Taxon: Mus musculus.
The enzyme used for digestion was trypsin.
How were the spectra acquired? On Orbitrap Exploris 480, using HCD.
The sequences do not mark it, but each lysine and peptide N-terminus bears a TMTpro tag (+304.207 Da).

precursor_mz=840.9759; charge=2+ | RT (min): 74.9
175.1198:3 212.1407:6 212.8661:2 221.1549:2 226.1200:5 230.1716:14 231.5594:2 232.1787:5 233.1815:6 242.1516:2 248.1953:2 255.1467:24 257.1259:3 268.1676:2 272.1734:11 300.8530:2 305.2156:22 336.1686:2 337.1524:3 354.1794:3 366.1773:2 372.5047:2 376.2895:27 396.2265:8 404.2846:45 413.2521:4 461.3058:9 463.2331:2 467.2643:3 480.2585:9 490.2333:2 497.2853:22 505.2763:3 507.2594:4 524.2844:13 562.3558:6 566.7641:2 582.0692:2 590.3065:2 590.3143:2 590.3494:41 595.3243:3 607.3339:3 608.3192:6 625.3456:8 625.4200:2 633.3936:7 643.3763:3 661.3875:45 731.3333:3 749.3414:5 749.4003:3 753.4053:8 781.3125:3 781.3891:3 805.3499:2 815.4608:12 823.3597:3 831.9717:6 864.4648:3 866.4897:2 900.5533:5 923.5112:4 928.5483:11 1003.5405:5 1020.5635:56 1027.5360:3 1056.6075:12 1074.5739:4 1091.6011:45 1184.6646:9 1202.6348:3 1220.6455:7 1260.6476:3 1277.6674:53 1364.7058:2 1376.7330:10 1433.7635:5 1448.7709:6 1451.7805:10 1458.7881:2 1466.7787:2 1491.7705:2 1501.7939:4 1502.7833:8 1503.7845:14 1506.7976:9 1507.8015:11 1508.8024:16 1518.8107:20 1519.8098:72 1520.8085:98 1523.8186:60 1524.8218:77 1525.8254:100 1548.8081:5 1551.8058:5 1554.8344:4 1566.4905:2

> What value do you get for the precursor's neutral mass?
From (m/z − 1.00728) × 2 we get 1679.937 Da.

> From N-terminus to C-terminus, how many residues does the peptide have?
A total of 13 residues.

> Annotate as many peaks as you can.
175.1198 [y1+ +R]; 272.1734 [y2+ +P]; 497.2853 [y4+ +PQ]; 625.3456 [y5+ +Q]; 753.4053 [y6+ +Q]; 866.4897 [y7+ +L]; 923.5112 [y8+ +G]; 1020.5635 [y9+ +P]; 1091.6011 [y10+ +A]; 1220.6455 [y11+ +E]; 1277.6674 [y12+ +G]; 404.2846 [b1+ +V]; 461.3058 [b2+ +G]; 590.3494 [b3+ +E]; 661.3875 [b4+ +A]; 815.4608 [b6+ +PG]; 928.5483 [b7+ +L]; 1056.6075 [b8+ +Q]; 1184.6646 [b9+ +Q]; 255.1467 [y2-NH3+]; 480.2585 [y4-NH3+]; 608.3192 [y5-NH3+]; 1003.5405 [y9-NH3+]; 1074.5739 [y10-NH3+]; 1202.6348 [y11-H2O+]; 1260.6476 [y12-NH3+]; 643.3763 [b4-H2O+]; 376.2895 [a1+]; 562.3558 [a3+]; 633.3936 [a4+]; 900.5533 [a7+]; 831.9717 [precursor-H2O++]; 226.1200 [QP internal]; 242.1516 [LQ internal]; 257.1259 [QQ internal]; 268.1676 [PGL internal]; 354.1794 [QQP internal]; 396.2265 [PGLQ internal]; 467.2643 [LQQP internal]; 524.2844 [PGLQQ internal]; 305.2156 [intact tag]

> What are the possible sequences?
#1 VGEAPGLQQPQPR	confident